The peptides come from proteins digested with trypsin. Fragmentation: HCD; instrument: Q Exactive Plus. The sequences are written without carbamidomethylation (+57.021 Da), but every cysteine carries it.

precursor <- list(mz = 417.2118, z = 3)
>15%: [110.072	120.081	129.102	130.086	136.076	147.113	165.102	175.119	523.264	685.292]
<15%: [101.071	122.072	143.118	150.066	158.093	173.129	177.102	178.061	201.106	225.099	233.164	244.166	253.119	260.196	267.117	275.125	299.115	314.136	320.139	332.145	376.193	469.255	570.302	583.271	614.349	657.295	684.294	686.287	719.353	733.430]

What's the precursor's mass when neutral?
1248.614 Da, obtained as 3 × (m/z − 1.00728).

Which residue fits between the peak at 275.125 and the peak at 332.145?
The gap equals 57.020 and corresponds to glycine (G), which has a residue mass of 57.021.

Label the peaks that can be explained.
175.119 (y1 +R); 469.255 (y3 +FF); 570.302 (y4 +T); 275.125 (b2 +HH); 332.145 (b3 +G); 583.271 (b6 +PPG); 158.093 (y1-17); 314.136 (b3-18); 110.072 (Imm-H); 120.081 (Imm-F)

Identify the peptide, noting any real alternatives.
1. HHGPPGPTFFR - very strong

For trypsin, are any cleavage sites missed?
No.

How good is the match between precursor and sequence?
The m/z calculates to 417.2124, so the error is -1.3 ppm.

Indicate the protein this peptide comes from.
Leucine zipper putative tumor suppressor 2 (LZTS2, Q9BRK4), residues 47 to 57.

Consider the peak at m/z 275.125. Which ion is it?
m/z 275.125 represents b2, namely the first 2 residues (HH), charge 1+.